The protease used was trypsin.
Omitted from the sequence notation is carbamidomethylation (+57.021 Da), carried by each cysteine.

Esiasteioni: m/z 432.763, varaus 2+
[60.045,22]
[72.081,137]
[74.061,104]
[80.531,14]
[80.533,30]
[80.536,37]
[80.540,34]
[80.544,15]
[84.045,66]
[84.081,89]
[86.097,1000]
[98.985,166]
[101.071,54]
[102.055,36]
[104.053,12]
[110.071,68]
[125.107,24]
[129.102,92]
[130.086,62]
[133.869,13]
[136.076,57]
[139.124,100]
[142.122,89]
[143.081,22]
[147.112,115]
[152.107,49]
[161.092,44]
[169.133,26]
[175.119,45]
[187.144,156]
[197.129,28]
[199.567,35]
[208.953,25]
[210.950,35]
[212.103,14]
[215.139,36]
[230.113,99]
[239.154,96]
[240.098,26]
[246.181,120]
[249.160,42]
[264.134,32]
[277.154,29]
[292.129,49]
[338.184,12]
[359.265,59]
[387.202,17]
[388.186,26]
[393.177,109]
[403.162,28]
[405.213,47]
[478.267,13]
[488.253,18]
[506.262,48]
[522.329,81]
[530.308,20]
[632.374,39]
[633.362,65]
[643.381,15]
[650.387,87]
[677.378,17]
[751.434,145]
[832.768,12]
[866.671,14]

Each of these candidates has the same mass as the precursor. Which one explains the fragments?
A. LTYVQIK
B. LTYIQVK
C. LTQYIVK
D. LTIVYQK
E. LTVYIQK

LTQYIVK, choice C. Matches among the b and y ions: 4 for A, 5 for B, 8 for C, 4 for D and 4 for E.

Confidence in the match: confident
Labelled peaks:
72.081 V immonium
74.061 T immonium
84.045 Q-17 immonium
84.081 K-17 immonium
86.097 L/I immonium
101.071 Q immonium
129.102 y1-18
130.086 y1-17
136.076 Y immonium
147.112 y1
187.144 a2
197.129 b2-18
212.103 int(TQ-18)
215.139 b2
230.113 int(TQ)
246.181 y2
249.160 int(YI-28)
264.134 int(QY-28)
277.154 int(YI)
292.129 int(QY)
359.265 y3
393.177 int(TQY)
405.213 int(QYI)
478.267 a4
488.253 b4-18
506.262 b4
522.329 y4
633.362 y5-17
650.387 y5
751.434 y6